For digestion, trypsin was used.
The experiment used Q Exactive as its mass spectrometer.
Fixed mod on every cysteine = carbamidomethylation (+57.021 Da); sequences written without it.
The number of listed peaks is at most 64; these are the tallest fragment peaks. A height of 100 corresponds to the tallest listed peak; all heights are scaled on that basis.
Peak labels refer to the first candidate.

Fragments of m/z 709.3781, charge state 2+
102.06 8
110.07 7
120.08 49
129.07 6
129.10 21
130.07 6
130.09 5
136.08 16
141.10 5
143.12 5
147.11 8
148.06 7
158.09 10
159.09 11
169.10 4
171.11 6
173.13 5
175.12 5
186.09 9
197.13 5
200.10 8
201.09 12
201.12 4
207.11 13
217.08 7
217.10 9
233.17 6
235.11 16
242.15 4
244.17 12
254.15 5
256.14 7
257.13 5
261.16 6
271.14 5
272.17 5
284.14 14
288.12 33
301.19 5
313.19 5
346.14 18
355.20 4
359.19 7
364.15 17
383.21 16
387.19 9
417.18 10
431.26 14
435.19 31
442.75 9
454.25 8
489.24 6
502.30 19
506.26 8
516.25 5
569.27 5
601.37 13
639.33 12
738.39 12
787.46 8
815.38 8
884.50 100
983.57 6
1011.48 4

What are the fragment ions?
- y1, 147.11
- y4, 431.26
- y5, 502.30
- y6, 601.37
- y6^2, 301.19
- y7, 787.46
- y8, 884.50
- y8^2, 442.75
- y9, 983.57
- b2, 235.11
- b3, 364.15
- b4, 435.19
- y1-H2O, 129.10
- y1-NH3, 130.09
- b2-H2O, 217.10
- b3-H2O, 346.14
- b4-H2O, 417.18
- b5-H2O, 516.25
- a2, 207.11
- int(AG), 129.07
- int(AV-CO), 143.12
- int(GQ-CO), 158.09
- int(AV), 171.11
- int(GQ), 186.09
- int(VP), 197.13
- int(EA), 201.09
- int(AGQ), 257.13
- int(SEA), 288.12
- int(VPW), 383.21
- int(SEAV), 387.19
- int(AVPW), 454.25
- int(PWVAGQ), 639.33
- imm. E, 102.06
- imm. F, 120.08
- imm. W, 159.09

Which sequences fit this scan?
FSEAVPWVAGQVK
Confidence: near certain
Other contenders: none found

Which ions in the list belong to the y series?
y1, y4, y5, y6, y7, y8 and y9.

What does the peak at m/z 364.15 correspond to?
That's b3 at m/z 364.15, in other words the first 3 residues (FSE), charge 1+.

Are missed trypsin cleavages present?
No missed cleavages.

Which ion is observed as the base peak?
m/z 884.50 corresponds to y8, i.e. the last 8 residues (PWVAGQVK), charge 1+.